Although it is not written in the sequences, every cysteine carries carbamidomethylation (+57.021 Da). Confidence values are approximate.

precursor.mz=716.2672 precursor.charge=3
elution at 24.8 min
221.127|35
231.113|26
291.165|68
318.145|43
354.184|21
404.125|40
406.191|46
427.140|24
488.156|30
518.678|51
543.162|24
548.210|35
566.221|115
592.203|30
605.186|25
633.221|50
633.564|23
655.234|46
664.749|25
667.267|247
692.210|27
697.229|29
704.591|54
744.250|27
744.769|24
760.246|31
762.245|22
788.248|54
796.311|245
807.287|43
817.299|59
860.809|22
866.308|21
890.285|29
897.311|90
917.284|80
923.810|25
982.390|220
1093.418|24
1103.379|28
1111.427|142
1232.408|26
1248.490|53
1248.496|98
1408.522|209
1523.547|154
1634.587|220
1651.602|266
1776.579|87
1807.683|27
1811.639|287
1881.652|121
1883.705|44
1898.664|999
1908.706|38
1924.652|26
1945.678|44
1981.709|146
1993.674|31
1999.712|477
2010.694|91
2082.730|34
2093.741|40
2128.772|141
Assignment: FTSCQDCHEWETCDGSK
Confidence in the match: 0.99
Modifications: only the fixed ones
Chemical formula: C86H123N25O34S3
Monoisotopic mass: 2145.7826 Da
Explained intensity: 75%
Bonds covered: 14 of 16
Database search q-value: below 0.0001
Precursor neutral mass: 2145.780 Da
Order not shown by the fragments: G15-K17
Ions assigned:
1898.664 → y15
1999.712 → y16
1811.639 → y14
1651.602 → y13
667.267 → y6
796.311 → y7
982.390 → y8
1634.587 → y13-17
1408.522 → y11
1523.547 → y12
1981.709 → y16-18
1111.427 → y9
1881.652 → y15-17
566.221 → y5
1248.496 → y10
897.311 → y14-18^2+
291.165 → y3
817.299 → y13-18^2+
518.678 → b8^2+
406.191 → y4
318.145 → b3-18
548.210 → y5-18
221.127 → a2
231.113 → b2-18
1093.418 → y9-18
427.140 → CHE internal
633.564 → y15^3+

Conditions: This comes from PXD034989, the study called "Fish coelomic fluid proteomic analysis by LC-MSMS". The protein sample was treated with trypsin for digestion. Instrument = timsTOF Pro.